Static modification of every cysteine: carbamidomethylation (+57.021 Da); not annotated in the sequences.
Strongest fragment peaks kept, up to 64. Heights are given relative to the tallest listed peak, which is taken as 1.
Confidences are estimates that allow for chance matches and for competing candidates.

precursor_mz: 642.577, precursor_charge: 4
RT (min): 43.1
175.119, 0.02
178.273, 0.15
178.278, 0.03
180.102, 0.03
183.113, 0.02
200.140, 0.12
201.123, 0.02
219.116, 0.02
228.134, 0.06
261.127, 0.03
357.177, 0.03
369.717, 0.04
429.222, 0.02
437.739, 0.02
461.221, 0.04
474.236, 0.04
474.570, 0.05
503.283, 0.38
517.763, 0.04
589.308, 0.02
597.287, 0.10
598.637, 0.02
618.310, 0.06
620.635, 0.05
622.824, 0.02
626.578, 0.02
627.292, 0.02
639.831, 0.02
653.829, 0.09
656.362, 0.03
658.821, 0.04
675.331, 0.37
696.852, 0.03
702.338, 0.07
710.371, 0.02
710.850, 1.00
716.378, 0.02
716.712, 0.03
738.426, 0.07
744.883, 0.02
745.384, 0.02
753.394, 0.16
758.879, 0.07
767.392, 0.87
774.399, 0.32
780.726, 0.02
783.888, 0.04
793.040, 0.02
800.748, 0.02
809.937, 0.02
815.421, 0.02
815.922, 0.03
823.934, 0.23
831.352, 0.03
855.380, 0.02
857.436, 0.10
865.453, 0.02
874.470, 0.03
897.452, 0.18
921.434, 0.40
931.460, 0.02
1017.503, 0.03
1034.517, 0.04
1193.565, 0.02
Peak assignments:
200.140 → a2
201.123 → y2-NH3
228.134 → b2
261.127 → int(LM[+15.9949])
357.177 → b3
429.222 → y9-CH4SO++
461.221 → y9++
474.236 → b13+++
474.570 → b13+++ isotope
503.283 → y5
517.763 → y10++
597.287 → b11++
598.637 → b16+++
618.310 → y6
626.578 → precursor-CH4SO++++
653.829 → b12++
675.331 → y7
702.338 → b13-NH3++
710.850 → b13++
745.384 → y14++
758.879 → b14-NH3++
767.392 → b14++
774.399 → y8
780.726 → y22+++
815.421 → b15-NH3++
815.922 → b15-NH3++ isotope
823.934 → b15++
857.436 → y9-CH4SO
897.452 → b16++
921.434 → y9
1034.517 → y10
1193.565 → b11
Possible identities:
1) NLENGSHLRGDINILM[+15.9949]VGDPSTAK 99%
Modifications: oxidation on M16
Share of listed intensity explained: 81%
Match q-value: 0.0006
Source protein: DNA replication licensing factor MCM3 (MCM3, P24279)
Position in protein: 392-415
Neutral mass: 2566.279 Da

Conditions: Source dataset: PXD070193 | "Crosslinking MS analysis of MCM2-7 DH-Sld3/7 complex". Organism of origin: Saccharomyces cerevisiae. The protease used was trypsin. MS/MS acquired on Orbitrap Fusion Lumos.